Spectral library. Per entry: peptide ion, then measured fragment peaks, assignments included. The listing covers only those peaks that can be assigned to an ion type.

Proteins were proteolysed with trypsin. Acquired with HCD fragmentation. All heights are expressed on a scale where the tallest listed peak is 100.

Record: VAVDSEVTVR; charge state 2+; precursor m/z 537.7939
805.406: 100 <y7+> | 143.118: 74 <a2+> | 904.474: 70 <y8+>
171.113: 67 <b2+> | 690.379: 58 <y6+> | 975.512: 35 <y9+>
175.119: 35 <y1+> | 474.304: 20 <y4+> | 603.347: 11 <y5+>
215.103: 9 <int(VD)> | 375.236: 9 <y3+> | 787.394: 6 <y7-H2O+>
187.108: 6 <int(VD-CO)> | 158.093: 5 <y1-NH3+> | 201.124: 5 <int(VT)>
286.140: 4 <int(AVD)> | 358.209: 4 <y3-NH3+> | 173.129: 4 <int(VT-CO)>
431.178: 3 <int(VDSE)> | 886.464: 3 <y8-H2O+> | 672.365: 3 <y6-H2O+>
Confidence: confident, 99%

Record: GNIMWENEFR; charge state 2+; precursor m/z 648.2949
880.395: 100 <y6+> | 1011.435: 75 <y7+> | 172.072: 66 <b2+>
285.156: 36 <b3+> | 694.316: 35 <y5+> | 565.273: 18 <y4+>
322.187: 18 <y2+> | 155.045: 15 <b2-NH3+> | 257.161: 14 <a3+>
175.119: 11 <y1+> | 159.092: 10 <imm W> | 1124.522: 8 <y8+>
863.365: 6 <y6-NH3+> | 104.053: 5 <imm M> | 676.304: 4 <y5-H2O+>
548.246: 4 <y4-NH3+> | 290.132: 4 <int(MW-CO)> | 144.077: 4 <a2+>
318.128: 3 <int(MW)> | 244.093: 3 <int(EN)> | 677.290: 3 <y5-NH3+>
994.411: 3 <y7-NH3+> | 305.161: 3 <y2-NH3+> | 268.129: 3 <b3-NH3+>
451.229: 2 <y3+> | 416.195: 2 <b4+> | 432.187: 2 <y6-NH3++>
200.140: 2 <int(NI-CO)> | 158.092: 2 <y1-NH3+> | 120.081: 2 <imm F>
316.129: 2 <int(WE)> | 559.216: 2 <int(WENE)> | 228.134: 2 <int(NI)>
602.276: 2 <b5+> | 430.171: 2 <int(WEN)> | 447.171: 1 <int(MWE)>
993.423: 1 <y7-H2O+> | 845.362: 1 <b7+> | 102.055: 1 <imm E>
391.161: 1 <int(NEF)> | 639.781: 1 <p-NH3++> | 440.700: 1 <y6++>
288.134: 1 <int(WE-CO)>
Confidence: confident, 99%